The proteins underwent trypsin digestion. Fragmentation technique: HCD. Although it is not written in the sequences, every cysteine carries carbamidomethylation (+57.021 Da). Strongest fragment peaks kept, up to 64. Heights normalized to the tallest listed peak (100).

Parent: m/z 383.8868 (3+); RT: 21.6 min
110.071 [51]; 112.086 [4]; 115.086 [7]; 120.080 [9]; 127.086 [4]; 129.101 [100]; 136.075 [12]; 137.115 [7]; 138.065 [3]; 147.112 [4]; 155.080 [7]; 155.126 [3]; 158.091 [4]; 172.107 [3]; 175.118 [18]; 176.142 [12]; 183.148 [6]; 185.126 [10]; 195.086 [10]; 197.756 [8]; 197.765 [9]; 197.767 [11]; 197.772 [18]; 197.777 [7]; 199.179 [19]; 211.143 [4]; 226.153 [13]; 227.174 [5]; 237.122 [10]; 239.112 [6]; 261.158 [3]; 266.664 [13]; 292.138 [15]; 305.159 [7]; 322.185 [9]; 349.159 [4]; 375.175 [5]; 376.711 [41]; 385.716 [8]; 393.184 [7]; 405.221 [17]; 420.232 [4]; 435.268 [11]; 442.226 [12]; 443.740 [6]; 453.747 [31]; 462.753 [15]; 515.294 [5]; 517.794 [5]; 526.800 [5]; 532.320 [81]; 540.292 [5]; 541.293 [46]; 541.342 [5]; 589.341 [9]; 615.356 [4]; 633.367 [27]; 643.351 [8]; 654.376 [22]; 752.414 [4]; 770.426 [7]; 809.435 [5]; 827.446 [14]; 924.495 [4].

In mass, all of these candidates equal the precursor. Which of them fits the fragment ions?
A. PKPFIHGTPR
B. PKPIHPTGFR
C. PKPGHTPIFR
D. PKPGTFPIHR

The answer is PKPGHTPIFR, option C.

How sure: confident
Assigned peaks: 110.071: imm(H); 112.086: imm(R-NH3); 120.080: imm(F); 127.086: internal-PG-CO; 155.080: internal-PG; 158.091: y1-NH3; 175.118: y1; 183.148: internal-PI-CO; 195.086: internal-GH; 211.143: internal-PI; 226.153: b2; 239.112: internal-HT; 261.158: internal-IF; 266.664: y4++; 292.138: internal-PGH; 305.159: y2-NH3; 322.185: y2; 376.711: y6-H2O++; 385.716: y6++; 393.184: internal-PGHT; 405.221: y7-H2O++; 420.232: internal-KPGH; 435.268: y3; 453.747: y8-H2O++; 462.753: y8++; 515.294: y4-NH3; 517.794: y9-H2O++; 526.800: y9++; 532.320: y4; 615.356: y5-H2O; 633.367: y5; 752.414: y6-H2O; 770.426: y6; 809.435: y7-H2O; 827.446: y7; 924.495: y8